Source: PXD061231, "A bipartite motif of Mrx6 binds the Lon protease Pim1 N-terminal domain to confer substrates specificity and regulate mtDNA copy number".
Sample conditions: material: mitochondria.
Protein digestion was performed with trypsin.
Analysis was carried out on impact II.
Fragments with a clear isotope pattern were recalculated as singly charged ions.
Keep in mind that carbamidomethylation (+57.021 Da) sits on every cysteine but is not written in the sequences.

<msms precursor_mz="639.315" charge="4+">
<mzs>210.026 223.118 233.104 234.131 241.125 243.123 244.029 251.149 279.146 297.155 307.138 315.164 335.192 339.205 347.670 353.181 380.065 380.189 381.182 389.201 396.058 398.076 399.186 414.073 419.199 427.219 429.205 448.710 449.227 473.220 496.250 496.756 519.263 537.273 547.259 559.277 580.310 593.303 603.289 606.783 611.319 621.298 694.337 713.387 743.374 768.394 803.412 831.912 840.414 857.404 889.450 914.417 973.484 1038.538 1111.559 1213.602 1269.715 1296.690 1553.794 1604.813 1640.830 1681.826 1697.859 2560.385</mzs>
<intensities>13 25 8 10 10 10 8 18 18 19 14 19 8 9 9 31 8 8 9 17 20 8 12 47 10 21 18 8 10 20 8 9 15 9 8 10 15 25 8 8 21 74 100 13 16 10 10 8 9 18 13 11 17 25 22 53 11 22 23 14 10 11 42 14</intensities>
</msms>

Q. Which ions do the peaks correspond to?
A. b2 = 251.149 | y3 = 335.192 | y7^2 = 347.670 | b3 = 380.189 | b7^2 = 429.205 | y9-18^2 = 448.710 | y4 = 449.227 | b5 = 580.310 | y7 = 694.337 | b6 = 743.374 | b13-18^2 = 768.394 | b15-18^2 = 840.414 | b7 = 857.404 | y9 = 914.417 | b11 = 1296.690 | b13 = 1553.794 | b14 = 1640.830 | b15 = 1697.859

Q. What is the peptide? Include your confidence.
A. LHESLYNTKPLQESGYSSANTSK (99%)

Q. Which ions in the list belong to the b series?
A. b2, b3, b5, b6, b7, b11, b13, b14 and b15.

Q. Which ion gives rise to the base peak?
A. The ion y7 accounts for m/z 694.337: the last 7 residues (SSANTSK), charge 1+.

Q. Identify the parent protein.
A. MIOREX complex component 6 (MRX6, P48564), residues 285 to 307.